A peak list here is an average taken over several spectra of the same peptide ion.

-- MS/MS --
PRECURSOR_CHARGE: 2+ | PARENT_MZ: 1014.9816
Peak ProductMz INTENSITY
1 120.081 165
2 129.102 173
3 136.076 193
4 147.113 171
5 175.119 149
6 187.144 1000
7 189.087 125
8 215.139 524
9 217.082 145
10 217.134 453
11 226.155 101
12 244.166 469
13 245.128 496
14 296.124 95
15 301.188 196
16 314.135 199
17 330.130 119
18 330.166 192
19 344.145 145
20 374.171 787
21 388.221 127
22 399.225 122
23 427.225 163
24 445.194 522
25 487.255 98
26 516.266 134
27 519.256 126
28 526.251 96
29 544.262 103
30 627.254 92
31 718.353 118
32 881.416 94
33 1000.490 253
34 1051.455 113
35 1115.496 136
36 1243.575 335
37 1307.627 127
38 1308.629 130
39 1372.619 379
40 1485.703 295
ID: TLDDVIEGADIFLGC[+57.0215]SGPK, carrying a sodium ion in place of a proton (+21.982 Da) at an undetermined site (high, 99%)
Species: Escherichia coli
Assigned peaks: 187.144 = a2+; 215.139 = b2+; 445.194 = b4+; 244.166 = y2+; 1372.619 = y13+; 1243.575 = y12+; 1485.703 = y14+; 301.188 = y3+; 330.166 = b3+; 129.102 = y1-H2O+; 147.113 = y1+; 120.081 = immonium F; 344.145 = internal LDD; 516.266 = a5+; 388.221 = y4+; 399.225 = internal VIEG; 330.130 = internal DDV; 718.353 = y7+; 1051.455 = b10+; 544.262 = b5+; 226.155 = y2-H2O+; 526.251 = b5-H2O+

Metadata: The sample is from Escherichia coli. Peptides were fragmented with HCD.